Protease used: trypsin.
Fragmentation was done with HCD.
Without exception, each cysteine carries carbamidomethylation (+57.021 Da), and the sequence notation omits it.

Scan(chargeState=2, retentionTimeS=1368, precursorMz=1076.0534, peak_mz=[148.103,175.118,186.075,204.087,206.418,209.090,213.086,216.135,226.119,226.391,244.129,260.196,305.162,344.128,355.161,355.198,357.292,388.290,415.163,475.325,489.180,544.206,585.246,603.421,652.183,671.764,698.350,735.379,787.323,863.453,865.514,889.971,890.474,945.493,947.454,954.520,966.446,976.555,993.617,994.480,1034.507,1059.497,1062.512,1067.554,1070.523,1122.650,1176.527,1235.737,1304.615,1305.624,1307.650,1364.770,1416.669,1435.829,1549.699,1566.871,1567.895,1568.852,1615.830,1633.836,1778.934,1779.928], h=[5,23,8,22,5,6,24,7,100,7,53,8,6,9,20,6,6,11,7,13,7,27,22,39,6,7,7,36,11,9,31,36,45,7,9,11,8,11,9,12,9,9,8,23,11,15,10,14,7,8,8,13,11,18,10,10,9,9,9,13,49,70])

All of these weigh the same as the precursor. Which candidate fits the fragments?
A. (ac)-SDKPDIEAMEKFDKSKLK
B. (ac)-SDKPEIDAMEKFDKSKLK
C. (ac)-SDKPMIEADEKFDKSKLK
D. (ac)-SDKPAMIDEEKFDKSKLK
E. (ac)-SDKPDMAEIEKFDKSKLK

Candidate E. b and y ion matches: 11 for A, 9 for B, 9 for C, 9 for D and 15 for E.

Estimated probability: 0.99
Peak labels: y2 (260.196); int. PDM (344.128); b3-H2O (355.161); y3 (388.290); int. PDMA (415.163); y4 (475.325); int. PDMAE (544.206); b5 (585.246); y5 (603.421); b7 (787.323); y7 (865.514); y15++ (889.971); y15++ M+1 (890.474); y16-NH3++ (945.493); y8 (993.617); b17-NH3++ (994.480); precursor-NH3++ (1067.554); y9 (1122.650); y10 (1235.737); y11 (1364.770); y12 (1435.829); y13 (1566.871); y15 (1778.934); y15 M+1 (1779.928)